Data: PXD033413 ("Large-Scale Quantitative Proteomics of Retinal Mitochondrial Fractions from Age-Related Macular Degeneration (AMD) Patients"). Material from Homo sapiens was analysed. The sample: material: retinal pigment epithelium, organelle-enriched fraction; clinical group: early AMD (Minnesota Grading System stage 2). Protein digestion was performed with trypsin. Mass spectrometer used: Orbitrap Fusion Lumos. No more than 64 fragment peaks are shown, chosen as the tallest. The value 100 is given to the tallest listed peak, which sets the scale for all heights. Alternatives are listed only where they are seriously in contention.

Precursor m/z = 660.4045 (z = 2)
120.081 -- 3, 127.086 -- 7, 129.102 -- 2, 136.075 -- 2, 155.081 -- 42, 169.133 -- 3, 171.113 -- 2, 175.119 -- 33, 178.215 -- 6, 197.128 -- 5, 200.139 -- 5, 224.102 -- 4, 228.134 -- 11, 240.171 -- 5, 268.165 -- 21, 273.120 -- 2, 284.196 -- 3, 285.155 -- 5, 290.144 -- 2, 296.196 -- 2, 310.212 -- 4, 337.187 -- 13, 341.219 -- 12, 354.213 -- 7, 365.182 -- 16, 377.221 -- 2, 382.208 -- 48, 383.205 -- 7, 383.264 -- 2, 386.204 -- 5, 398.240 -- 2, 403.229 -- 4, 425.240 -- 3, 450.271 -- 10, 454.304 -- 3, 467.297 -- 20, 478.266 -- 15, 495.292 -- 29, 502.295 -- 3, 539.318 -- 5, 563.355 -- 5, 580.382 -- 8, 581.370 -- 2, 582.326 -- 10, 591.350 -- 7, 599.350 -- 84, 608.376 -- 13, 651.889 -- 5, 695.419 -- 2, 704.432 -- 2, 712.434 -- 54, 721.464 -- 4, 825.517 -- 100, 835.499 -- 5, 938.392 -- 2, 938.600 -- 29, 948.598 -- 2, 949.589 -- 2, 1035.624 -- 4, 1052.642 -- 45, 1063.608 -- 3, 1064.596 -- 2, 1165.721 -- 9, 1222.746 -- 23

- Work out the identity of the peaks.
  {"175.119": "y1 +R", "290.144": "y2 +D", "403.229": "y3 +L", "502.295": "y4 +V", "599.350": "y5 +P", "712.434": "y6 +I", "825.517": "y7 +L", "938.600": "y8 +I", "1052.642": "y9 +N", "1165.721": "y10 +L", "1222.746": "y11 +G", "155.081": "b2 +PG", "268.165": "b3 +L", "382.208": "b4 +N", "495.292": "b5 +I", "608.376": "b6 +L", "721.464": "b7 +I", "273.120": "y2-NH3", "386.204": "y3-NH3", "582.326": "y5-NH3", "1035.624": "y9-NH3", "365.182": "b4-NH3", "478.266": "b5-NH3", "591.350": "b6-NH3", "704.432": "b7-NH3", "127.086": "a2", "240.171": "a3", "354.213": "a4", "467.297": "a5", "580.382": "a6", "651.889": "precursor-NH3++", "169.133": "int PV-CO", "171.113": "int GL", "197.128": "int PV", "200.139": "int LN-CO", "228.134": "int LN", "285.155": "int GLN", "310.212": "int IPV", "341.219": "int LNI", "398.240": "int GLNI", "425.240": "int PVLD", "454.304": "int LNIL"}

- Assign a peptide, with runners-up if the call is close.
  1. PGLNILIPVLDR | 0.99

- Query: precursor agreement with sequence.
  The theoretical m/z is 660.4059, which gives an error of -2.1 ppm.

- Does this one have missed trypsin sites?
  The peptide contains none.

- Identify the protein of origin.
  Stomatin-like protein 2, mitochondrial (STOML2, Q9UJZ1), residues 61 to 72.

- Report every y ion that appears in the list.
  y1, y2, y3, y4, y5, y6, y7, y8, y9, y10 and y11.